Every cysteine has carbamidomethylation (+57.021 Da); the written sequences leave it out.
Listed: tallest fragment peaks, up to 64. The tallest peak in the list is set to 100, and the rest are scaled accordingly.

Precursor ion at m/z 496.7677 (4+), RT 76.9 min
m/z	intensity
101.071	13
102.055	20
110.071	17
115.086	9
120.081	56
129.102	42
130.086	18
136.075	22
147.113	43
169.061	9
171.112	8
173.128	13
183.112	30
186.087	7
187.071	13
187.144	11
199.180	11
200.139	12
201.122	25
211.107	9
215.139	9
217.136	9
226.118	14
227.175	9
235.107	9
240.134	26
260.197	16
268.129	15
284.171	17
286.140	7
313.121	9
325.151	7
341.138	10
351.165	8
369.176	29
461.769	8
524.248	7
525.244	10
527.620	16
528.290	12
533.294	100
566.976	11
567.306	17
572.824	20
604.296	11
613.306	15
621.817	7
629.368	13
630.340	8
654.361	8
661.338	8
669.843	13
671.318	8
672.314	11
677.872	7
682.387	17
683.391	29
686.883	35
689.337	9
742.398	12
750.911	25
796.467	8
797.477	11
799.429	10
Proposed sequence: EGVTPQDIVDRYHTLIK [very high]
PTMs: none; Calculated monoisotopic mass: 1983.0425 Da; Mass error: -0.4 ppm; Backbone bonds with an ion: 10 of 16; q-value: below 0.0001; Protein: Methionine--tRNA ligase (metG, A0A6N2TRH2); Location: 67-83; Protein's organism: Bacteroides intestinalis; Order not shown by the fragments: E1-G2, V9-T14
Peak labels:
- imm. Q, 101.071
- a1, 102.055
- imm. H, 110.071
- y1-18, 129.102
- y1-17, 130.086
- imm. Y, 136.075
- y1, 147.113
- b2-18, 169.061
- internal VT-28, 173.128
- internal VT-18, 183.112
- b2, 187.071
- y3(2+), 187.144
- internal LI-28, 199.180
- internal VT, 201.122
- internal TL, 215.139
- internal PQ, 226.118
- internal LI, 227.175
- y2, 260.197
- b3-18, 268.129
- b3, 286.140
- b4-18, 369.176
- y13(3+), 533.294
- y14(3+), 566.976
- y14(3+) M+1, 567.306
- y9(2+), 572.824
- y10(2+), 629.368
- y11-18(2+), 677.872
- y11(2+), 686.883
- y12-17(2+), 742.398
- y12(2+), 750.911
- y13(2+), 799.429

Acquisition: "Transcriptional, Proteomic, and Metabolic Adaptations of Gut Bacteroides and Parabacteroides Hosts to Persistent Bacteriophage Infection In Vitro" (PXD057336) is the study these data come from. The protease here was trypsin. Spectra were acquired by HCD fragmentation; the instrument was Orbitrap Exploris 480.